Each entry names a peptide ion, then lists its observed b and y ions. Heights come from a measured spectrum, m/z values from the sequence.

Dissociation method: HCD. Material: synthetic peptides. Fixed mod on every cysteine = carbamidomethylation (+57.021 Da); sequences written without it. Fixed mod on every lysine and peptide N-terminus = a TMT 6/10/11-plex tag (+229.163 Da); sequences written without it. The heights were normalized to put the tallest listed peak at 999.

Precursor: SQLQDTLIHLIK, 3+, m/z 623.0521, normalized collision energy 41
317.202 60 b1
370.255 200 y4²⁺
376.276 649 y1
426.797 10 y5²⁺
445.261 340 b2
489.360 999 y2
558.345 350 b3
602.444 749 y3
633.356 40 b9²⁺
686.403 210 b4
739.503 370 y4
801.430 599 b5
852.587 70 y5
902.478 549 b6
965.671 10 y6
1015.562 420 b7
1128.646 190 b8

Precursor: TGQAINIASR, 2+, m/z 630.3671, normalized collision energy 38
175.119 749 y1
262.151 120 y2
331.218 310 b1
333.188 170 y3
388.239 130 b2
446.272 100 y4
516.298 440 b3
560.315 170 y5
587.335 999 b4
673.399 140 y6
700.419 460 b5
744.436 190 y7
814.462 959 b6
872.495 80 y8
927.546 220 b7
929.516 420 y9
998.583 170 b8
1085.615 210 b9

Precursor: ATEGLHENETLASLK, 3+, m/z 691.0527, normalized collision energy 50
301.207 190 b1
376.276 240 y1
402.255 150 b2
419.735 90 b6²⁺
484.256 40 b7²⁺
489.360 70 y2
531.298 360 b3
541.277 30 b8²⁺
576.392 80 y3
588.319 999 b4
647.429 80 y4
701.403 500 b5
760.513 20 y5
838.462 20 b6

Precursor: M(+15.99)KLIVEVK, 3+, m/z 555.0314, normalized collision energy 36
367.735 100 b2²⁺
376.276 460 y1
377.206 60 b1
424.277 340 b3²⁺
475.344 500 y2
480.819 410 b4²⁺
530.354 170 b5²⁺
594.875 220 b6²⁺
604.387 549 y3
643.944 440 y7²⁺
703.455 999 y4
816.539 320 y5
929.623 180 y6
1188.743 40 b6